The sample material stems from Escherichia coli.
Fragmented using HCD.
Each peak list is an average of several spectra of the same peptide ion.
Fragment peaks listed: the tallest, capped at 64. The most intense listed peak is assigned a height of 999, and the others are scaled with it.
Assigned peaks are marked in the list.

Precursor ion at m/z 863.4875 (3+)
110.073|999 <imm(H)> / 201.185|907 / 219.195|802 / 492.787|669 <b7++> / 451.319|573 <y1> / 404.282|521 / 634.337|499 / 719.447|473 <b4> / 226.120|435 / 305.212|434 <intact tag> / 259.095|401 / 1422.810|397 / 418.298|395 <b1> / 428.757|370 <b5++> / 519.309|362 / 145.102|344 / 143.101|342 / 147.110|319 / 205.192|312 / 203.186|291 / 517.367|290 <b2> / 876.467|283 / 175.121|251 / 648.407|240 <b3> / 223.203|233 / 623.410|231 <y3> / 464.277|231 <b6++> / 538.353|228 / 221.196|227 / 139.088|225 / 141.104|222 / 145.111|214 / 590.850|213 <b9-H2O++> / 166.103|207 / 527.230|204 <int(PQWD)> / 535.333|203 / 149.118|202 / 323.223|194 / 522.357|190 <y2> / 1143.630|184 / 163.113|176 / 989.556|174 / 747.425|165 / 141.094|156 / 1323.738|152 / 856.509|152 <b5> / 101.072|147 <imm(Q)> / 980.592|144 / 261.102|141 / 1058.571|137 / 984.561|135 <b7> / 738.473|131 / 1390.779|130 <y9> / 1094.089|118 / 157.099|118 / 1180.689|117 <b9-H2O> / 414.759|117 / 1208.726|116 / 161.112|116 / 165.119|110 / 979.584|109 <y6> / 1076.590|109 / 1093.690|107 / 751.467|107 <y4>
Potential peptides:
- (+304.21)-LVMAHAGITPQWDLQTAK(+304.21) | 99%
Mods: an iTRAQ 8-plex tag on the N-terminus and an iTRAQ 8-plex tag on K18
Elemental formula: C103[13C]14H190N30[15N]2O31S
Calculated monoisotopic mass: 2587.4406 Da
Backbone bonds with an ion: 13 of 17
Organism: Escherichia coli
Order not shown by the fragments: I8-T9, P10-W12, D13-L14